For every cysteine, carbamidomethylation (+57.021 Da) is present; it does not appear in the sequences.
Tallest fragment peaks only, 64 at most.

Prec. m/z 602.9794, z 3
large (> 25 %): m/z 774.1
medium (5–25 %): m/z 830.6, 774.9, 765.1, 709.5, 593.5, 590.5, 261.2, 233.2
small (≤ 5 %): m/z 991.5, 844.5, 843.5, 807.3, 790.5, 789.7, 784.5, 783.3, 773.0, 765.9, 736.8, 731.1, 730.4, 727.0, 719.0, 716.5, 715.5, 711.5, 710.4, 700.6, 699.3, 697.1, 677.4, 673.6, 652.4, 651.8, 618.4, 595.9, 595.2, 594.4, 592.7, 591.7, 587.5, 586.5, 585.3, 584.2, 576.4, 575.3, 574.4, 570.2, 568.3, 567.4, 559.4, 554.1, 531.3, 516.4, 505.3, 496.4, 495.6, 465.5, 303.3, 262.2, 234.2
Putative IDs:
- FLEDLQNSISEVEKR (confidence 99%)
Modifications: none | Molecular formula: C78H127N21O28 | Calculated mass: 1805.9159 Da | Share of listed intensity explained: 51% | Precursor neutral mass: 1805.916 Da | Stretches of unproven order: D4-L5, Q6-R15
Peak assignments:
- 595.2: y10++
- 709.5: y12++
- 774.1: y13++
- 830.6: y14++
- 261.2: b2+
- 233.2: a2+

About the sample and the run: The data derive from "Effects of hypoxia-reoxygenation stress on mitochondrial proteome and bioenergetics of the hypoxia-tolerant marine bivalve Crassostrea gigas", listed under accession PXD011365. Organism: Magallana gigas. The peptides come from proteins digested with trypsin. Fragment masses are of low resolution, good to about 0.5 m/z.